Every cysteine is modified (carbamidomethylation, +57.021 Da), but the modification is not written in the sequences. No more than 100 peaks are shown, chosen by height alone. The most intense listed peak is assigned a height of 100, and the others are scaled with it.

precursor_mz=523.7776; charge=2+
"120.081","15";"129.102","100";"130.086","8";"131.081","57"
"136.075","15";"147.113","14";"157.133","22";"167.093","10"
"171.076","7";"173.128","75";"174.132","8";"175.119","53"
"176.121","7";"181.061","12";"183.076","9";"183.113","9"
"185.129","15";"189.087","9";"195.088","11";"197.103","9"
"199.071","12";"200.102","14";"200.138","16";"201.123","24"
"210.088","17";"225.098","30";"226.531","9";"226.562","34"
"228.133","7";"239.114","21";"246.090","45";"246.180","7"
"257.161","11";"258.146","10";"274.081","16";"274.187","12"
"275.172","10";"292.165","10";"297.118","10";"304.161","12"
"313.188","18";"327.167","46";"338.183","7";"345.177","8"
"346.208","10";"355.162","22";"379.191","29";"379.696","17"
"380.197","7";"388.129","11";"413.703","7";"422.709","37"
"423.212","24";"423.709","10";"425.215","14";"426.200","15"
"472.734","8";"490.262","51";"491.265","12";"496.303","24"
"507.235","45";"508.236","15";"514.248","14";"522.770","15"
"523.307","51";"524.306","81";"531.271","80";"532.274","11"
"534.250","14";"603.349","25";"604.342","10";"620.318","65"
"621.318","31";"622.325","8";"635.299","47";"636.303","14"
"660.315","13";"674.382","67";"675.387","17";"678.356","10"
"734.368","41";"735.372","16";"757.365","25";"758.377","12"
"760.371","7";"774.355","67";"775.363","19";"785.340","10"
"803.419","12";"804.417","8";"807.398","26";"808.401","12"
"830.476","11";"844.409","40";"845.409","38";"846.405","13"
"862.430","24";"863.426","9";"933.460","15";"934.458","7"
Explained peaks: 175.119 -> y1 +R | 304.161 -> y2 +E | 534.250 -> y4 +TE | 635.299 -> y5 +T | 734.368 -> y6 +V | 862.430 -> y7 +Q | 933.460 -> y8 +A | 185.129 -> b2 +LA | 313.188 -> b3 +Q | 844.409 -> y7-18 | 422.709 -> y7-18^2 | 157.133 -> a2 | 176.121 -> y1 M+1 | 423.212 -> y7-18^2 M+1 | 423.709 -> y7-18^2 M+2 | 636.303 -> y5 M+1 | 735.372 -> y6 M+1 | 845.409 -> y7-18 M+1 | 846.405 -> y7-18 M+2 | 863.426 -> y7 M+1 | 934.458 -> y8 M+1
Peptide call: LAQVTTEER (99%)
Modifications: none | Monoisotopic mass: 1045.5404 Da | Bonds covered: 7 of 8 | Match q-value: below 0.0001 | Protein match: Ribosome-recycling factor (frr, H9U9N7) | Residues: 54-62 | Stretches of unproven order: T6-E7

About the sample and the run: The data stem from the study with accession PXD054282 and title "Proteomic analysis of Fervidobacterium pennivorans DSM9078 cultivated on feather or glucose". Sample organism: Fervidobacterium pennivorans DSM 9078. Experimental condition: strain: DSM 9078; genome: CP003260. Protease for the digest: trypsin. Recorded on Orbitrap Exploris 480.